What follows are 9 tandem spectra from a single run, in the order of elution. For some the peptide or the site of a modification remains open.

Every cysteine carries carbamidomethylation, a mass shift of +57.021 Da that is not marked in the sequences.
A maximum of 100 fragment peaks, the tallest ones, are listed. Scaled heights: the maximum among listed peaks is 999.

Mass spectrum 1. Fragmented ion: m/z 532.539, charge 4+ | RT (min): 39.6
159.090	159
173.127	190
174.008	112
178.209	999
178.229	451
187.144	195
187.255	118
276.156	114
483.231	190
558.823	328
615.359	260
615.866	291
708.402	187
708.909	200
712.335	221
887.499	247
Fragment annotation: 558.823 (y8(2+)) | 615.866 (y9(2+)+i) | 615.359 (y9(2+)) | 887.499 (y6) | 712.335 (b6) | 708.909 (y10(2+)+i) | 483.231 (b4) | 708.402 (y10(2+)) | 159.090 (Imm-W)
Possible identities: {"RNPDTQWITKPVHK[GG]HR": "highly likely, 85%", "something else": "less likely, 15%"}
Monoisotopic mass: 2126.1246 Da; Organism: Homo sapiens; Neutral mass: 2126.127 Da

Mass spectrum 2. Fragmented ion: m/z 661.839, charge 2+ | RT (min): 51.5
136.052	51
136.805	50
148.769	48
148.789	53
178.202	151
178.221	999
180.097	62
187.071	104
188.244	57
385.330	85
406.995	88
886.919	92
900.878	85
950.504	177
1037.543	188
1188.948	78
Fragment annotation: 1037.543 (y8) | 950.504 (y7) | 187.071 (b2)
Possible identities: {"GEVSGLTK[GG]DFR": "highly likely, 90%"}
Monoisotopic mass: 1321.6626 Da; Organism: Homo sapiens; Neutral mass: 1321.663 Da

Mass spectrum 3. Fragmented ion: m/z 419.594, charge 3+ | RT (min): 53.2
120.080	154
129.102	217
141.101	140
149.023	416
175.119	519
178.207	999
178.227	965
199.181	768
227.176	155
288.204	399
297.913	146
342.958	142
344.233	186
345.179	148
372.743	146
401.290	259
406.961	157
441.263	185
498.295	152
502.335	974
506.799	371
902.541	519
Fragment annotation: 502.335 (y4) | 199.181 (a2) | 175.119 (y1) | 902.541 (y7) | 288.204 (y2) | 506.799 (y8-H2O(2+)) | 401.290 (y3) | 227.176 (b2) | 372.743 (y5(2+))
Possible identities: {"LLQSAK[GG]TILR": "almost certain, 99%"}
Monoisotopic mass: 1255.7612 Da; Organism: Homo sapiens; Neutral mass: 1255.760 Da

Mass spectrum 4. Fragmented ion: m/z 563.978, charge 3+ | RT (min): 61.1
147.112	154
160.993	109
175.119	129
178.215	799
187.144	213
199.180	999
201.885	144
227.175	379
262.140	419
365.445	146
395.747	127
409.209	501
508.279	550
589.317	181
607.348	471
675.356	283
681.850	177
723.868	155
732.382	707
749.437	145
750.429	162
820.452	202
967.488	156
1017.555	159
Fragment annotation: 199.180 (a2) | 732.382 (y13(2+)) | 508.279 (y4) | 409.209 (y3) | 607.348 (y5) | 262.140 (y2) | 227.175 (b2) | 820.452 (y7) | 589.317 (y9(2+)) | 681.850 (y12(2+)) | 967.488 (b9-NH3) | 723.868 (y13-NH3(2+)) | 147.112 (y1)
Possible identities: {"ILTGGADK[GG]NVVVFDK": "almost certain, 99%"}
Monoisotopic mass: 1688.9097 Da; Organism: Homo sapiens; Neutral mass: 1688.912 Da

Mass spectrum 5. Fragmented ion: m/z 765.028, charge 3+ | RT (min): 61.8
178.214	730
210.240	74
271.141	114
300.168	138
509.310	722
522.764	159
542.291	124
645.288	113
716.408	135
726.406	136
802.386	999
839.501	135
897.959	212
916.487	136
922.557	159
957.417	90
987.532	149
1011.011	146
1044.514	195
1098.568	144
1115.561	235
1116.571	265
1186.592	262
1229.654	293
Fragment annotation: 802.386 (y6) | 1116.571 (y8+i) | 1186.592 (y9) | 1115.561 (y8) | 1044.514 (y7) | 522.764 (y7(2+)) | 645.288 (b5-H2O)
Possible identities: {"ELEQYGQCVAAK[GG]PESWQR": "about even, 60%", "something else": "about even, 40%"}
Neutral mass: 2292.062 Da

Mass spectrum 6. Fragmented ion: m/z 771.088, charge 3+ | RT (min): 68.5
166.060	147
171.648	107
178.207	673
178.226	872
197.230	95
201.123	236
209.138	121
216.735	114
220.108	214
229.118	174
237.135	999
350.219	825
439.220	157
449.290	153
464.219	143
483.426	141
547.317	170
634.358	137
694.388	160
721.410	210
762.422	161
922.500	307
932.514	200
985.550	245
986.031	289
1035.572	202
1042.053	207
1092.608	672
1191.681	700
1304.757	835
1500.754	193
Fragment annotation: 985.550 (y17(2+)) | 201.123 (a2) | 1042.053 (y18(2+)) | 932.514 (y8) | 1500.754 (y13) | 229.118 (b2) | 762.422 (y6) | 439.220 (b4-H2O) | 634.358 (y5)
Possible identities: {"EVIDLLKPDQVEGIQK[GG]SGTK": "highly likely, 85%", "something else": "less likely, 15%"}
Monoisotopic mass: 2310.2431 Da; Organism: Homo sapiens; Neutral mass: 2310.242 Da

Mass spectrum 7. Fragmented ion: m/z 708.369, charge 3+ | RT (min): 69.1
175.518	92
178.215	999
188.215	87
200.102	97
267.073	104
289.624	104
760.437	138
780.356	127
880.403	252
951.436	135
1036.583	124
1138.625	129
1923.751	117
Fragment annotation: 760.437 (y5) | 1036.583 (y7) | 200.102 (b2)
Possible identities: {"AQQMTGAAVQTYLLEK[GG]TR": "about even, 60%", "something else": "about even, 40%"}
Neutral mass: 2122.085 Da

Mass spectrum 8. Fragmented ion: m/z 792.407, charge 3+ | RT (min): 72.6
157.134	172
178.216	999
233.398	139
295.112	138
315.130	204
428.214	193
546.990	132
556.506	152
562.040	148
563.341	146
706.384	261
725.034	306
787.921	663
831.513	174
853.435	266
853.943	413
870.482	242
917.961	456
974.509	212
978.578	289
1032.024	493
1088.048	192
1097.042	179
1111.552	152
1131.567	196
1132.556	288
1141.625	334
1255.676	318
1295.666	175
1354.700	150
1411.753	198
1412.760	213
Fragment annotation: 787.921 (y12(2+)) | 1032.024 (y16(2+)) | 917.961 (y14(2+)) | 853.943 (y13(2+)+i) | 1141.625 (y8) | 1255.676 (y9) | 978.578 (y7) | 853.435 (y13(2+)) | 706.384 (y11(2+)) | 1412.760 (y11+i) | 974.509 (y15(2+)) | 315.130 (int(AQD)) | 1411.753 (y11) | 1131.567 (y18(2+)) | 428.214 (b4) | 831.513 (y6) | 157.134 (a2) | 295.112 (int(MY))
Possible identities: {"IAQDLEMYGVNYFSIKNK[GG]K": "about even, 40%", "IAQDLEMYGVNYFSIK[GG]NKK": "less likely, 35%", "IAQDLEMYGVNYFSIKNKK[GG]": "less likely, 20%"}
These differ only in where the modification sits.
Organism: Homo sapiens; Neutral mass: 2374.199 Da

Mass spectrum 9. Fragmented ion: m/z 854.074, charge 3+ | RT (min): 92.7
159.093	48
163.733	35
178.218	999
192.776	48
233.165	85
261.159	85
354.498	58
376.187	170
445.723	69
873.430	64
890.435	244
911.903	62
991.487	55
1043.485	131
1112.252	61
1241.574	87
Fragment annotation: 890.435 (y7) | 376.187 (b3) | 1043.485 (y17(2+)) | 1241.574 (y10) | 261.159 (b2) | 233.165 (a2) | 445.723 (y7(2+)) | 991.487 (y8)
Possible identities: {"FIDVPTLCEMLSYTPSSSK[GG]DR": "highly likely, 90%"}
Monoisotopic mass: 2559.1985 Da; Organism: Homo sapiens; Neutral mass: 2559.200 Da

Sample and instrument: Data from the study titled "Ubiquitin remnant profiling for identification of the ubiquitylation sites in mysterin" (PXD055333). The sample analysed here came from Homo sapiens. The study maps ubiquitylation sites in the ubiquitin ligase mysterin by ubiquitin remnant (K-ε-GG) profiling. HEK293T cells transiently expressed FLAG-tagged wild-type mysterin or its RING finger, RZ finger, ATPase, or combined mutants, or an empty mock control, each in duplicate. Recorded for this sample: strain: HEK293T; material: cells; extract: K-ε-GG ubiquitin remnant peptide enrichment. Proteolysis: trypsin. The measurements used Orbitrap Fusion Lumos as the mass spectrometer and HCD for fragmentation.